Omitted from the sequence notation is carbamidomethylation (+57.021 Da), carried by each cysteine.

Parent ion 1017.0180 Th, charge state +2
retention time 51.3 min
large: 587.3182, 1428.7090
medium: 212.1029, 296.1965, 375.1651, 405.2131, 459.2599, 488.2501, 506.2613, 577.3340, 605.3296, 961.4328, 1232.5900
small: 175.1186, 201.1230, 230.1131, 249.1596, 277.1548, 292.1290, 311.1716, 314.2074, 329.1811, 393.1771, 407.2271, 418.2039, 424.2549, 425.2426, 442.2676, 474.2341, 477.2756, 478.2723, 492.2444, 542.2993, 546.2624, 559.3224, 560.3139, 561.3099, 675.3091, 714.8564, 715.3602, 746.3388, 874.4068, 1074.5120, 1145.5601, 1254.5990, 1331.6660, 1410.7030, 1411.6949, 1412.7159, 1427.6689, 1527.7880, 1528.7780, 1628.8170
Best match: LYQTVPVSAISQAEQQDR [99%]
Calculated mass: 2032.0225 Da
Organism: Synechocystis sp.
Precursor neutral mass: 2032.021 Da
Identified fragments: 175.12 [y1+]; 418.20 [y3+]; 546.26 [y4+]; 675.31 [y5+]; 746.34 [y6+]; 874.41 [y7+]; 961.43 [y8+]; 1074.51 [y9+]; 1145.56 [y10+]; 1232.59 [y11+]; 1331.67 [y12+]; 1428.71 [y13+]; 714.86 [y13++]; 1527.79 [y14+]; 1628.82 [y15+]; 277.15 [b2+]; 405.21 [b3+]; 506.26 [b4+]; 605.33 [b5+]; 1410.70 [y13-H2O+]; 1411.69 [y13-NH3+]; 488.25 [b4-H2O+]; 587.32 [b5-H2O+]; 249.16 [a2+]; 577.33 [a5+]; 201.12 [int(TV)]; 212.10 [int(QT-H2O)]; 230.11 [int(QT)]; 292.13 [int(YQ)]; 296.20 [int(VPV)]; 311.17 [int(QTV-H2O)]; 329.18 [int(QTV)]; 375.17 [int(YQT-H2O)]; 393.18 [int(YQT)]; 492.24 [int(YQTV)]; 715.36 [y13++ iso1]

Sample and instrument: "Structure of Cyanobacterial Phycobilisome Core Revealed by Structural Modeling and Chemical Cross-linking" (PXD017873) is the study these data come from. The sample derives from Synechocystis sp. PCC 6803 substr. GT-S. Sample conditions: treatment: BS3 chemical cross-linking. Proteins were cut into peptides with trypsin. Data were collected on Q Exactive HF.